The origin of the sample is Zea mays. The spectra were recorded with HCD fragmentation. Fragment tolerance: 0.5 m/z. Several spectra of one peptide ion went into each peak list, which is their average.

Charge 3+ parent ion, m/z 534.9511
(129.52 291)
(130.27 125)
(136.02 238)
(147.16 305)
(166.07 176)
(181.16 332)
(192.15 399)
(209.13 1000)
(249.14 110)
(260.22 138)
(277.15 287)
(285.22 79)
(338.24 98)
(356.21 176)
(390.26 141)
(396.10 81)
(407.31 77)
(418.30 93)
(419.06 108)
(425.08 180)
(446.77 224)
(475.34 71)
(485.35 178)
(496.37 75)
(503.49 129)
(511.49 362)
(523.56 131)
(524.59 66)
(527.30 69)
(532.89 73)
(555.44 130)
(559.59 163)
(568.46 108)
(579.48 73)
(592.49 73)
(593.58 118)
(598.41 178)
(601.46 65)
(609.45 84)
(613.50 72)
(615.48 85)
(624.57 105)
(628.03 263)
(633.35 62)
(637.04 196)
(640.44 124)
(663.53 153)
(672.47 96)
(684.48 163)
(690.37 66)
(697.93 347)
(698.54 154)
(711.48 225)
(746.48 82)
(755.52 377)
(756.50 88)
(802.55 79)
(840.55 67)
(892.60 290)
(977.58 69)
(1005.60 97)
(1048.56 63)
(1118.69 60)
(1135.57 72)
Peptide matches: {"AHFEILHAEHSAIK": "99%"}
PTMs: none
Calculated monoisotopic mass: 1601.8314 Da
Residues whose order the peaks leave open: none
Peak annotations: 147.16 -> y1+, 181.16 -> a2+, 209.13 -> b2+, 260.22 -> y2+, 338.24 -> b3-H2O+, 356.21 -> b3+ or b6++, 396.10 -> b10+++, 418.30 -> y4+, 425.08 -> b7++ or b11+++, 446.77 -> y8++, 485.35 -> b4+, 503.49 -> y9++, 511.49 -> y13+++, 555.44 -> y5+, 593.58 -> b10++, 598.41 -> b5+, 615.48 -> y11-H2O++, 624.57 -> y11++, 628.03 -> b11-H2O++, 637.04 -> b11++, 663.53 -> b12-H2O++, 672.47 -> b12++, 684.48 -> y6+, 697.93 -> y12++, 711.48 -> b6+, 755.52 -> y7+, 756.50 -> y7+ isotope, 892.60 -> y8+, 1005.60 -> y9+, 1048.56 -> b9+, 1118.69 -> y10+